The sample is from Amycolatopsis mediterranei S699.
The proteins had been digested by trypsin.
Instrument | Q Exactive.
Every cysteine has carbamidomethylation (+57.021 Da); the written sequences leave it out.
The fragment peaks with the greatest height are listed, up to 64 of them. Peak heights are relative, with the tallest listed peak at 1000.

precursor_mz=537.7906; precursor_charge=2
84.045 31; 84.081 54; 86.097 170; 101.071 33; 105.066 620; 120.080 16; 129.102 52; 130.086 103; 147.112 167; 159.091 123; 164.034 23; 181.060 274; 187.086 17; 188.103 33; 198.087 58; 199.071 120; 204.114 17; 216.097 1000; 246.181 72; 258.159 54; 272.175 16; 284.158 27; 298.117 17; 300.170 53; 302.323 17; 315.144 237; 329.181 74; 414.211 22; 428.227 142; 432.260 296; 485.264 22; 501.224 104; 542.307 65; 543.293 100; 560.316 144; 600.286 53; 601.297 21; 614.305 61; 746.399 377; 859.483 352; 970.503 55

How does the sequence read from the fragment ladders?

Given a precursor m/z of 537.7906 and a charge of 2+, the neutral mass equals 1073.567 Da.

Series: y; read from: C-terminus; start: water plus a proton (19.018):
y1 147.112: +128.094 = K
y2 246.181: +99.069 = V
y3 432.260: +186.079 = W
y4 560.316: +128.056 = Q
y5 746.399: +186.083 = W
y6 859.483: +113.084 = L/I
Mass difference, last y ion to MH+: 215.09 = maybe N + T, or Q + S; order not shown

b series, N-terminal end first, starting from the mass of a proton (1.007):
b2 216.097: +215.090 = maybe N + T, or Q + S; order not shown
b3 329.181: +113.084 = L/I

Combined: {215.090}LWQWVK. These steps give only the mass of each gap. I and L are not distinguished.

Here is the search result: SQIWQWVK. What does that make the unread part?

Gap 215.090 -> SQ (215.091)
Calculated mass 1073.566 Da; observed 1073.567 Da.

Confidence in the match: 0.99
Fragment assignments:
84.045  imm(Q-NH3)
84.081  imm(K-NH3)
86.097  imm(L/I)
101.071  imm(Q)
129.102  y1-H2O
130.086  y1-NH3
147.112  y1
159.091  imm(W)
188.103  a2
198.087  b2-H2O
199.071  b2-NH3
216.097  b2
246.181  y2
272.175  internal-IW-CO
300.170  internal-IW
315.144  internal-WQ
329.181  b3
414.211  internal-QWV
428.227  internal-QIW
432.260  y3
501.224  internal-WQW
542.307  y4-H2O
543.293  y4-NH3
560.316  y4
614.305  internal-IWQW
746.399  y5
859.483  y6
970.503  y7-NH3